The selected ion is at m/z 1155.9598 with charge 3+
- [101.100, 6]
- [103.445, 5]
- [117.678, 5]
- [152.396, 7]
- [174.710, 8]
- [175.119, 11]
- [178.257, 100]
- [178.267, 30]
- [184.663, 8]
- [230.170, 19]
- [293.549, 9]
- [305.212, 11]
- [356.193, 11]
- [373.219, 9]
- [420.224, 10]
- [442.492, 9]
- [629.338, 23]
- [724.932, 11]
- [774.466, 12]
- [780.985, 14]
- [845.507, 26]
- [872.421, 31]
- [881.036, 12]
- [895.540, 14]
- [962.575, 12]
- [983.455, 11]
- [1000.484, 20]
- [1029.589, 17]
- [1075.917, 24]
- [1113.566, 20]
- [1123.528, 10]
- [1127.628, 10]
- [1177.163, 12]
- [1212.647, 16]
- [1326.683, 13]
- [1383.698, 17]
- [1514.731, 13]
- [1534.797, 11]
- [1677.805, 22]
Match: AGIPK(tmtpro)EEVK(tmtpro)EVYMGNVIQGGEGQAPTR
Certainty: 99%
Modifications: a TMTpro tag on K5 and a TMTpro tag on K9; Precursor mass error: -0.2 ppm; Intensity explained: 49%; Cleavages seen: 14 of 26; From protein: Acetyl-CoA acetyltransferase, mitochondrial (Acat1, Q8QZT1); Order taken from the database: A1-E7, V8-K9, G19-E21, G22-A24, P25-T26
Fragment matches: 872.421 [y9], 845.507 [b10(2+)], 629.338 [y6], 1677.805 [y16], 1113.566 [y11], 1000.484 [y10], 1383.698 [y14], 1029.589 [b7], 1212.647 [y12], 780.985 [b9(2+)], 1514.731 [y15], 1326.683 [y13], 1177.163 [b16(2+)], 305.212 [intact tag], 175.119 [y1], 983.455 [y10-17], 356.193 [y3-17], 1127.628 [b15(2+)], 373.219 [y3]

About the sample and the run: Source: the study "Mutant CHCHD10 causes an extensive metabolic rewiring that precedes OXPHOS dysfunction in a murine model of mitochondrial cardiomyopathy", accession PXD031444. The sample was obtained from Mus musculus. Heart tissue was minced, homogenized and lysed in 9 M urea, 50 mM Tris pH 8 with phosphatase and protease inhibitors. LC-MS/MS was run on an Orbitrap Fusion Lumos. Sample conditions: material: heart. Cleaved with trypsin. Spectra were acquired by HCD fragmentation; the instrument was Orbitrap Fusion Lumos.